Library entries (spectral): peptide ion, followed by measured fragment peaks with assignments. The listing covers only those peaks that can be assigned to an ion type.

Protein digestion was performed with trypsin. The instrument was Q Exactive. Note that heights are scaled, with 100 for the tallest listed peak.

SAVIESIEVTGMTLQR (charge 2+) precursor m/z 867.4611
104.0528 15 immonium M
159.0773 17 b2
175.1192 23 y1
185.1645 12 internal VI-28
213.1601 9 internal VI
243.1334 20 internal IE
258.1442 64 b3
705.3702 24 y6
806.4142 56 y7
905.4800 41 y8
1034.5239 100 y9
1147.6052 18 y10
1234.6412 65 y11
1363.6716 22 y12
Certainty: near certain, 99%

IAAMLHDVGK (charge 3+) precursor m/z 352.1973
104.0537 71 immonium M
110.0719 100 immonium H
115.0872 46 internal AA-28
129.1029 57 y1-18
130.0868 32 y1-17
143.0818 17 internal AA
147.1132 35 y1
157.1339 29 a2
175.0904 34 internal AM-28
185.1286 11 b2
187.1085 14 y2-17
203.0859 14 internal AM
204.1349 48 y2
223.1549 7 internal LH-28
251.1506 31 internal LH
253.0939 79 internal HD
274.1231 11 internal AAM
278.1491 14 y5(2+)
303.2034 38 y3
366.1787 48 internal LHD
382.1924 11 internal MLH
409.1817 9 internal HDVG
418.2303 39 y4
465.2448 11 internal LHDV
497.2196 24 internal MLHD
537.2808 8 y5-18
555.2913 47 y5
668.3757 38 y6
799.4120 7 y7
Certainty: near certain, 99%

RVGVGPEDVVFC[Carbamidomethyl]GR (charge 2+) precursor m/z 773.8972
112.0875 2 immonium R-17
120.0813 5 immonium F
133.0432 1 immonium C(cam)
157.1091 1 y1-18
158.0929 2 y1-17
175.1196 3 y1
375.1460 1 y3-17
695.3840 1 b7
737.3803 9 y6
793.3856 3 b8-17
810.4167 11 b8
852.4028 1 y7
909.4860 2 b9
980.5591 1 a10
1008.5472 3 b10
1078.4913 1 y9
1135.5227 4 y10
1291.6171 2 y12
1390.6877 2 y13
1546.7812 100 prec
Certainty: near certain, 99%

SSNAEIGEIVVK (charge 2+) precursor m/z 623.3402
102.0544 38 immonium E
129.1025 67 y1-18
130.0869 42 y1-17
147.0764 40 a2
147.1127 82 y1
157.0607 22 b2-18
175.0717 22 b2
246.1806 56 y2
271.1039 10 b3-18
289.1181 33 b3
300.1556 100 internal EIG
315.1297 30 internal NAE
332.1577 8 a4
345.2504 41 y3
360.1511 36 b4
399.2249 52 internal GEIV
413.2404 23 internal IGEI
458.3333 26 y4
644.3961 89 y6
757.4758 63 y7
868.5028 12 y8-18
886.5161 34 y8
957.5500 11 y9
Certainty: near certain, 99%

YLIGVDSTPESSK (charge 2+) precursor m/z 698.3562
129.1027 13 y1-18
130.0868 2 y1-17
136.0762 100 immonium Y
143.1186 1 internal IG-28
147.1132 4 y1
157.0977 4 internal GV
171.1133 7 internal IG
199.1081 4 internal TP
199.1808 4 internal LI-28
215.1033 2 internal VD
227.1033 11 internal PE
227.1763 2 internal LI
234.1459 5 y2
249.1606 96 a2
270.1818 3 internal IGV
272.1251 3 internal GVD
277.1552 39 b2
284.1967 2 internal LIG
296.1251 2 internal PES-18
303.1695 2 y3-18
314.1350 9 internal PES
321.1781 21 y3
385.2097 3 internal IGVD
401.1660 3 internal DSTP
432.2107 4 y4-18
450.2202 3 y4
529.2632 8 y5-18
547.2747 82 y5
630.3075 1 y6-18
648.3249 7 y6
717.3399 1 y7-18
735.3556 13 y7
832.3649 2 y8-18
850.3802 23 y8
949.4470 7 y9
988.4576 3 y10-18
1006.4735 32 y10
1101.5504 2 y11-18
1119.5500 5 y11
Certainty: near certain, 99%